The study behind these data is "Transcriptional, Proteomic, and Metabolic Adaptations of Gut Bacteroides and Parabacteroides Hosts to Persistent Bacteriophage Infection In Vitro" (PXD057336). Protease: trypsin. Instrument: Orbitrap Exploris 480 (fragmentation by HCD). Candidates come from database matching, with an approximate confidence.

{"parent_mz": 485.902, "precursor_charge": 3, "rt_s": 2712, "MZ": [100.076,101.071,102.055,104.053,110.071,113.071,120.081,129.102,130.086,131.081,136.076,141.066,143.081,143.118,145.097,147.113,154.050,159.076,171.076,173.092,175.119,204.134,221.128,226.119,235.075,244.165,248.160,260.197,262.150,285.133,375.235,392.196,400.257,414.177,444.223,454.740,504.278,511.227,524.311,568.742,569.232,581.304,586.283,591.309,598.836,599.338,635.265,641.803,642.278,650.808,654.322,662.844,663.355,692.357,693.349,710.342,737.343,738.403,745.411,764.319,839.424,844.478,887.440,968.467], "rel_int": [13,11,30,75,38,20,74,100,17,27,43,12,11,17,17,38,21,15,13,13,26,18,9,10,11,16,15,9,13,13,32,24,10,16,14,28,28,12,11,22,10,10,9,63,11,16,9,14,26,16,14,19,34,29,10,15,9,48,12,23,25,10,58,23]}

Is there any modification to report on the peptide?
No modification to report.

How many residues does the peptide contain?
12 residues in total.

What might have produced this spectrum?
MNNKEFTSELSR
Confidence in the match: confident, 99%
Alternative assignments: none in contention

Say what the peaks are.
* 102.06 = imm E
* 104.05 = imm M
* 120.08 = imm F
* 175.12 = y1
* 262.15 = y2
* 375.24 = y3
* 504.28 = y4
* 591.31 = y5
* 692.36 = y6
* 839.42 = y7
* 968.47 = y8

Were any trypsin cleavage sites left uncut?
Total missed: 1 (after K4).

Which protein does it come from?
HU family DNA-binding protein (DW712_12785, A0A414LA55, Bacteroides intestinalis), residues 1 to 12 (not unique: other genes encoding it, 2).

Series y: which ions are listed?
y1, y2, y3, y4, y5, y6, y7 and y8.

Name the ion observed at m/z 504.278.
At m/z 504.278: y4, corresponding to the last 4 residues (ELSR), charge 1+.